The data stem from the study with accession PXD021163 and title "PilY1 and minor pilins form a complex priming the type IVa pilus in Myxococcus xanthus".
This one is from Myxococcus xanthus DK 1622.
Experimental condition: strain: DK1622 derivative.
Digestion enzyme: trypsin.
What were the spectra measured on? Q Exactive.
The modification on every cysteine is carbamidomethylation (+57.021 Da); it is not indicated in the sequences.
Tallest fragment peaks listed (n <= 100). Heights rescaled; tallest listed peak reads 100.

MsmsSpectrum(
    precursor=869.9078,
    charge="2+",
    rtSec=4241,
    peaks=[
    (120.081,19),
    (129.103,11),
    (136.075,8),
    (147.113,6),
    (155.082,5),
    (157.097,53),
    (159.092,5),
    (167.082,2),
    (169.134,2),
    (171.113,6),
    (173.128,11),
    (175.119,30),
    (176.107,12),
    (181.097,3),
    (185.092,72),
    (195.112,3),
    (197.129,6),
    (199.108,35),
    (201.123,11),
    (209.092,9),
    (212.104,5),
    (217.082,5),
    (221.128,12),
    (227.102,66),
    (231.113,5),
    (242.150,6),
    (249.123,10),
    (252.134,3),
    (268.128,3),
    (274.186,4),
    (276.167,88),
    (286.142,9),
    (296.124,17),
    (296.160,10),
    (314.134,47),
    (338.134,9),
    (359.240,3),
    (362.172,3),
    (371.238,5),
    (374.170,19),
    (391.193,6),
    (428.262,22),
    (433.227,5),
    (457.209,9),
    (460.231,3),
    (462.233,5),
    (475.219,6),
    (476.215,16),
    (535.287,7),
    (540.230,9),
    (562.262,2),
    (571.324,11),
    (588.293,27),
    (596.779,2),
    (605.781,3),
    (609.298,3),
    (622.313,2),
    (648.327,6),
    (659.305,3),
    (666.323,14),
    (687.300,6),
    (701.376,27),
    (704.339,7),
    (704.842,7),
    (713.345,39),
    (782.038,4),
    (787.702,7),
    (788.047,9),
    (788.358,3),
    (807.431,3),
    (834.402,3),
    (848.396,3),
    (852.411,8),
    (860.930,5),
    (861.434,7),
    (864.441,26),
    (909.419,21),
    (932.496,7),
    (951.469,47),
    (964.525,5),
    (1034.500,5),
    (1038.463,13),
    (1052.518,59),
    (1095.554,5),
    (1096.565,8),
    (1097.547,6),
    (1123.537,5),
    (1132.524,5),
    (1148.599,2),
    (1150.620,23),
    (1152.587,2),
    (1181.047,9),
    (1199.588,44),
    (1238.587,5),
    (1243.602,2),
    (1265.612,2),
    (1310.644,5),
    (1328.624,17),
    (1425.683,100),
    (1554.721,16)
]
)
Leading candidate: SPEPEFTSYLCGPVR (confidence 99%)
Modifications: only the fixed ones; Formula: C77H115N19O25S; Mass error: -1.2 ppm; Share of listed intensity explained: 64%; Order taken from the database: S1-P2
Fragment assignments:
- immonium F, 120.081
- immonium Y, 136.075
- int. GP, 155.082
- a2, 157.097
- b2-18, 167.082
- int. PV-28, 169.134
- y1, 175.119
- b2, 185.092
- int. PV, 197.129
- int. PE-28, 199.108
- int. PE-18, 209.092
- int. PE, 227.102
- y2, 274.186
- a3, 286.142
- b3-18, 296.124
- b3, 314.134
- y3, 371.238
- int. PEF, 374.170
- y4, 428.262
- int. PEFT, 475.219
- b5, 540.230
- y5, 588.293
- a6, 659.305
- b6, 687.300
- y6, 701.376
- y12-18^2, 704.339
- y12-18^2 iso1, 704.842
- y12^2, 713.345
- y7, 864.441
- y8, 951.469
- y9-18, 1034.500
- y9, 1052.518
- y10, 1199.588
- y11, 1328.624
- y12, 1425.683
- y13, 1554.721
Another precursor seems to contribute: FTPPTPAASKDEESLEGWGFADTR/3 at m/z 870.41, with b2 249.123, y2 276.167, y3 391.193, y4 462.233, y5 609.298, y6 666.323, y8 909.419, y9 1038.463, y11 1238.587